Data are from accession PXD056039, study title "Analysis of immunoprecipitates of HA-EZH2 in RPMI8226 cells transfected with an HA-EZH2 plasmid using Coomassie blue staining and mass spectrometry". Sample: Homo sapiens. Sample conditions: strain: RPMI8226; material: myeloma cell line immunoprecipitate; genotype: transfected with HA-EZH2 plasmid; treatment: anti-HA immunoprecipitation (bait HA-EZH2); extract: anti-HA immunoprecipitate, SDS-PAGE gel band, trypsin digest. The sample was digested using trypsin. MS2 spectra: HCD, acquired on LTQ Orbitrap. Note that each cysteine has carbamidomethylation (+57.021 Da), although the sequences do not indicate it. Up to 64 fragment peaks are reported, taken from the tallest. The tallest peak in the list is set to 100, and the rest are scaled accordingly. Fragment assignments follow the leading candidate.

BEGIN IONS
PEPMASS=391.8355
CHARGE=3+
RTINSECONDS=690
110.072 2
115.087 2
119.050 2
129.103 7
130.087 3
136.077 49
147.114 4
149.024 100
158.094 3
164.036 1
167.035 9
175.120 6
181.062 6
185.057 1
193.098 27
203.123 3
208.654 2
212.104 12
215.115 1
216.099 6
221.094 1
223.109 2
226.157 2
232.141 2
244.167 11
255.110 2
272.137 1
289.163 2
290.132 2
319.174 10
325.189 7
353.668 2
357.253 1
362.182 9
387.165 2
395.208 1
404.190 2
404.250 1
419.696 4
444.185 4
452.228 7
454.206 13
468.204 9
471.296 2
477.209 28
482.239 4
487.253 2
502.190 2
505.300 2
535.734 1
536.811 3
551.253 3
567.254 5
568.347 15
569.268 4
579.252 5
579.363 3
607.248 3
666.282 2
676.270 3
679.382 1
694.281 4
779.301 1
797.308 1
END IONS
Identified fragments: 175.120 [y1]; 232.141 [y2]; 395.208 [y3]; 452.228 [y4]; 567.254 [y5]; 362.182 [y6^2]; 419.696 [y7^2]; 477.209 [y8^2]; 221.094 [b2]; 607.248 [b5]; 779.301 [b7]; 158.094 [y1-NH3]; 215.115 [y2-NH3]; 353.668 [y6-NH3^2]; 468.204 [y8-H2O^2]; 193.098 [a2]; 579.252 [a5]; 387.165 [internal S[Formyl]DR]; 444.185 [internal DRDG]; 502.190 [internal S[Formyl]DRD]; 136.077 [imm. Y]
Sequence: GYS[Formyl]DRDGYGR
Confidence in the match: fairly confident
PTMs: formylation on S3
Molecular formula: C48H68N16O19
Precursor mass error: +0.0 ppm
Share of listed intensity explained: 39%
Bonds covered: 8 of 9
From protein: RNA-binding motif protein, X chromosome (RBMX, P38159)
Observed mass: 1172.485 Da
Order not shown by the fragments: G1-Y2